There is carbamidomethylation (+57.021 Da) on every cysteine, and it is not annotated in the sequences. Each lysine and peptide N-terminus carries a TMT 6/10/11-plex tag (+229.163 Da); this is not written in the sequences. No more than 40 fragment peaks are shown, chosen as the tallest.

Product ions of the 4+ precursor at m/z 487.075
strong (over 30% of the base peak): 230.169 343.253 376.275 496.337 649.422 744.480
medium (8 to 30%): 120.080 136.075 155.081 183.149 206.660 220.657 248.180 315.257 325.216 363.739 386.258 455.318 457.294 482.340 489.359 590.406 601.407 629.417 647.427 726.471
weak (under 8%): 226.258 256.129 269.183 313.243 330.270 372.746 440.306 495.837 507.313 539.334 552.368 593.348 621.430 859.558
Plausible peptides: {"LPPPKPLPGTLK": 0.99}
Molecular formula: C85[13C]12H164N17[15N]3O20; Calculated mass: 1944.2744 Da; Backbone bonds with an ion: 8 of 11; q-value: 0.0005; Protein's organism: Homo sapiens; Neutral mass: 1944.271 Da; Order not shown by the fragments: P3-K5, P6-L7
Fragment ions:
155.081: int PG
230.169: tag ion
256.129: int PGT
315.257: a1
343.253: b1
363.739: y5-H2O^2
372.746: y5^2
376.275: y1
440.306: b2
455.318: int PK
489.359: y2
496.337: b5^2
552.368: int PPK
590.406: y3
601.407: b7^2
629.417: y4-H2O
647.427: y4
649.422: int PPPK
726.471: y5-H2O
744.480: y5
859.558: int PPPKPL

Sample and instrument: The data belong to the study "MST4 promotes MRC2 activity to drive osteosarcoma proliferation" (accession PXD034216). The specimen is from Homo sapiens. The sample: strain: SaOS-2; material: osteosarcoma cells; tmt mix: MST4 overexpression and empty vector control, three replicates each. The sample was digested using trypsin. Fragmentation was carried out by HCD, with Orbitrap Fusion as the instrument.